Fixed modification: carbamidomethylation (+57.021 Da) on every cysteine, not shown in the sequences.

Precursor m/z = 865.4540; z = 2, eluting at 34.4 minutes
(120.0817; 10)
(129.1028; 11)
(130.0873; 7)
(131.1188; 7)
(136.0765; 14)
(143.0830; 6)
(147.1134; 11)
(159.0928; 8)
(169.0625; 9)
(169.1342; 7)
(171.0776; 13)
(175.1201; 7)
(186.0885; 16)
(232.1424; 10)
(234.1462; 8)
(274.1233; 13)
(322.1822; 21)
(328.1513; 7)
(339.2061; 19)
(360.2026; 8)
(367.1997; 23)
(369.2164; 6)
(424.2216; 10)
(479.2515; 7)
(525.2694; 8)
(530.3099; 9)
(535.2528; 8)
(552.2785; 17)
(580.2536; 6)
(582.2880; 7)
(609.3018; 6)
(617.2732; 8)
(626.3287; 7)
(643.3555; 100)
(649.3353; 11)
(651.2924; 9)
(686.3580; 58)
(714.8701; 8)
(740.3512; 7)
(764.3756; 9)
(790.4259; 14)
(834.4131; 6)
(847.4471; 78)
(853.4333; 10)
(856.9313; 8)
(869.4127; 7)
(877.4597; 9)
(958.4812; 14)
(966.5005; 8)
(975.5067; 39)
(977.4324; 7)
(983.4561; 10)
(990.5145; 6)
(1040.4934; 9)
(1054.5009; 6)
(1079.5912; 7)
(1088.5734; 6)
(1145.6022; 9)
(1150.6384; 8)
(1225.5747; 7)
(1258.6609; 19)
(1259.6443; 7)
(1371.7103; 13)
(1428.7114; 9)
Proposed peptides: {"[Formyl]-DNGKHALIIYDDLSK": "20%", "DNGK[Formyl]HALIIYDDLSK": "15%"}
The fragments leave the site open.
Measured neutral mass: 1728.893 Da
Assignments, assuming the first: y1-18 at 129.1028, y1-17 at 130.0873, imm Y at 136.0765, y1 at 147.1134, y2 at 234.1462, b5 at 580.2536, b6 at 651.2924, y6 at 740.3512, b7 at 764.3756, y7 at 853.4333, prec-17^2 at 856.9313, b8 at 877.4597, y8 at 966.5005, y9 at 1079.5912, y10 at 1150.6384

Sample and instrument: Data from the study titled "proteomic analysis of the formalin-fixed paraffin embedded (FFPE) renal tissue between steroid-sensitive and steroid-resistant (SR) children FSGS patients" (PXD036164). The material is from Homo sapiens. The sample: material: kidney biopsy, formalin-fixed paraffin-embedded; clinical group: focal segmental glomerulosclerosis (children). Enzyme used for proteolysis: trypsin. Measured on Q Exactive HF (HCD).